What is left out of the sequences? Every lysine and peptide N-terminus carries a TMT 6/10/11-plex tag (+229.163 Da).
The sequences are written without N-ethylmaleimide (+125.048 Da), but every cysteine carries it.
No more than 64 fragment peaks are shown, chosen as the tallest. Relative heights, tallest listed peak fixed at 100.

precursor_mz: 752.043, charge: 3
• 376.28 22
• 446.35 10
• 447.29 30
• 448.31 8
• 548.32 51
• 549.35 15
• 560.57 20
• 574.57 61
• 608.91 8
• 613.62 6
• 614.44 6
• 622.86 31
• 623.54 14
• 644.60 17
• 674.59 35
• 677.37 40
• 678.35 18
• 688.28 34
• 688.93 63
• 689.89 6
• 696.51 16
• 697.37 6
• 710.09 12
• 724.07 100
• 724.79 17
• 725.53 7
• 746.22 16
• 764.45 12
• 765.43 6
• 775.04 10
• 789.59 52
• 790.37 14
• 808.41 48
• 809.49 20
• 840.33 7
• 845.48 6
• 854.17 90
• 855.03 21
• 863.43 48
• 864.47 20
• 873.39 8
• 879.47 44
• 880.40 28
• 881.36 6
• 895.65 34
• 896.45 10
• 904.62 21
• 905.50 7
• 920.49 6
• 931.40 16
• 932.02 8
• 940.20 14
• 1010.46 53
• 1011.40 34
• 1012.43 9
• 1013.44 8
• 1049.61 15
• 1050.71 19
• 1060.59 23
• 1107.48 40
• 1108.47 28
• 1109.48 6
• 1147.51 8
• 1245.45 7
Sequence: GEYQGVFHCAMETAK
Conf.: 0.99
Elemental formula: C94[13C]8H154N22[15N]2O29S2 | Calculated mass: 2253.0964 Da | Intensity explained: 68% | Backbone bonds with an ion: 10 of 14 | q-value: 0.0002 | Protein's organism: Mus musculus | Measured neutral mass: 2253.107 Da | Order not fixed by the main ion series: G1-G5
Ions assigned:
m/z 724.07: b10++
m/z 854.17: b12++
m/z 574.57: b8++
m/z 1010.46: b7
m/z 789.59: b11++
m/z 548.32: y3
m/z 863.43: b6
m/z 808.41: y5
m/z 879.47: y6
m/z 1107.48: y7
m/z 677.37: y4
m/z 688.28: b9++
m/z 1011.40: b7 M+1
m/z 622.86: y8++
m/z 447.29: y2
m/z 1108.47: y7 M+1
m/z 880.40: y6 M+1
m/z 376.28: y1
m/z 904.62: b13++
m/z 864.47: b6 M+1
m/z 809.49: y5 M+1
m/z 678.35: y4 M+1
m/z 931.40: b14-NH3++ or b14-H2O++
m/z 696.51: y9++
m/z 549.35: y3 M+1
m/z 940.20: b14++
m/z 764.45: b5
m/z 1147.51: b8
m/z 448.31: y2 M+1

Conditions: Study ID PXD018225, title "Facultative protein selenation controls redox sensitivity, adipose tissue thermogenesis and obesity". Species: Mus musculus. Protein cleavage by trypsin. Recorded with CID fragmentation (instrument: LTQ Orbitrap Velos). The fragment scans are low resolution (about ±0.5 m/z).